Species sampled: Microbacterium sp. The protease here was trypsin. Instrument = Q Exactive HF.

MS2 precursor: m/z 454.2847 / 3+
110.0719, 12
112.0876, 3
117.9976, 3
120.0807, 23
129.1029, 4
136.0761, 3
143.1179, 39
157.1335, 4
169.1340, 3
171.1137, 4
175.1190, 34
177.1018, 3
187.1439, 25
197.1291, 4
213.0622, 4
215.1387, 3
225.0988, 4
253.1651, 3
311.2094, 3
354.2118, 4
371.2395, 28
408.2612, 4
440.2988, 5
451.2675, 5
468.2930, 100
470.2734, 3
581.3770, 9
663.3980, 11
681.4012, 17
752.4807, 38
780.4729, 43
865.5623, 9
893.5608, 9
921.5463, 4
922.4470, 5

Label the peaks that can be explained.
175.12: y1, 371.24: y3, 468.29: y4, 581.38: y5, 921.55: y9, 171.11: b2, 440.30: b4, 681.40: b7, 780.47: b8, 893.56: b9, 354.21: y3-NH3, 451.27: y4-NH3, 663.40: b7-H2O, 143.12: a2, 752.48: a8, 865.56: a9, 169.13: int. PV-CO, 197.13: int. PV, 112.09: immonium R-NH3

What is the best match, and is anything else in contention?
* GILRPGSVLPPVR, 0.99

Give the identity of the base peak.
The ion at m/z 468.2930 is y4, corresponding to the last 4 residues (PPVR), charge 1+.

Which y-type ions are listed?
y1, y3, y4, y5 and y9.

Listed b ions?
b2, b4, b7, b8 and b9.